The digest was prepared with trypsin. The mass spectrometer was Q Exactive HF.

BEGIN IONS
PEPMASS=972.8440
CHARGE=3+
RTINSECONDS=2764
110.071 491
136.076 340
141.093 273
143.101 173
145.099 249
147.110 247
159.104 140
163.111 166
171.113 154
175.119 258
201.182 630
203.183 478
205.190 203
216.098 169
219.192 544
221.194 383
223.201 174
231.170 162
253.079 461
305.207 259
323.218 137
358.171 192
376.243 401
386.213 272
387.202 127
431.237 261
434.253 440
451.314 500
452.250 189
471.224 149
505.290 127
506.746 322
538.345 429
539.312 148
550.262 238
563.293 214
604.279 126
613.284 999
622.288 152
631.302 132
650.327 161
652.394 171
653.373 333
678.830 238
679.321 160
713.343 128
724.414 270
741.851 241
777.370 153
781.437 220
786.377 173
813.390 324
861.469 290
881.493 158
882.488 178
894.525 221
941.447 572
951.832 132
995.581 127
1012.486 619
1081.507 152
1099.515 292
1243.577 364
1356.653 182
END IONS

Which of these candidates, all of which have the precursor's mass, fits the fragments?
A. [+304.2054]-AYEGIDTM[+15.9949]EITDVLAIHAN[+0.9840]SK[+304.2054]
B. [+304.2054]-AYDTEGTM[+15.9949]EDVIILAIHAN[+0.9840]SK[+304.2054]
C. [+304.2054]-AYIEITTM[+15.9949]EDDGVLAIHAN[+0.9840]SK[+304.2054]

Option C, [+304.2054]-AYIEITTM[+15.9949]EDDGVLAIHAN[+0.9840]SK[+304.2054]. Matched b and y ions by option: 8 for A, 9 for B and 12 for C.

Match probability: 0.99
Interpreted peaks: 451.314 (y1 +K[+304.2054]); 538.345 (y2 +S); 653.373 (y3 +N[+0.9840]); 724.414 (y4 +A); 861.469 (y5 +H); 431.237 (y5^2+); 376.243 (b1 +[+304.2054]-A); 539.312 (b2 +Y); 652.394 (b3 +I); 781.437 (b4 +E); 894.525 (b5 +I); 995.581 (b6 +T); 110.071 (immonium H); 136.076 (immonium Y)